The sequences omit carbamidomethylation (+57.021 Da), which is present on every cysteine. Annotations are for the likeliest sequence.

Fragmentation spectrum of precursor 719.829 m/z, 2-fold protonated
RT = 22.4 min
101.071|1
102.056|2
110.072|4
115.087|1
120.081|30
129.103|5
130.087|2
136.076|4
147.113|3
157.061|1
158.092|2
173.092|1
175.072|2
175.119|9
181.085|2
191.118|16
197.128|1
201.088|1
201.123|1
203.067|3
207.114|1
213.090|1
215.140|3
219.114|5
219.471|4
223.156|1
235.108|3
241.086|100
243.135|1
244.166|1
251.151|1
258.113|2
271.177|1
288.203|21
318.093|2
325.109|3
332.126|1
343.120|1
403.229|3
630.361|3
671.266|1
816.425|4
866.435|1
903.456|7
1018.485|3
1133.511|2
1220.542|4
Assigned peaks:
y1 175.119
y2 288.203
y3 403.229
y5 630.361
y7 816.425
y8 903.456
y9 1018.485
y10 1133.511
y11 1220.542
b2 219.114
y1-NH3 158.092
y2-NH3 271.177
a2 191.118
SD-CO internal 175.072
SD internal 203.067
FS-CO internal 207.114
FS internal 235.108
SDD internal 318.093
imm E 102.056
imm F 120.081
Rank 1: AFSDDSGENIDLR
P(correct): 0.99
Mods: none
Theoretical neutral mass: 1437.6372 Da
Explained intensity: 45%
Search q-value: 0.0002
From protein: E3 ubiquitin-protein ligase TOM1 (TOM1, Q03280)
Residues: 279-291
Protein's organism: Saccharomyces cerevisiae
Measured neutral mass: 1437.643 Da
Order not shown by the fragments: A1-F2, G7-E8, N9-I10

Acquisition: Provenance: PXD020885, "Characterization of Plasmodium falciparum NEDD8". Source organism: Saccharomyces cerevisiae. Recorded for this sample: strain: BY4741; material: anti-HA immunoprecipitate of cell lysate; genotype: rub1 deletion expressing HA-tagged P. falciparum NEDD8; treatment: anti-HA immunoprecipitation; medium: YPD; extract: in-gel tryptic digest. The peptides result from digestion with trypsin. For these measurements the instrument was Q Exactive HF and fragmentation was done by HCD.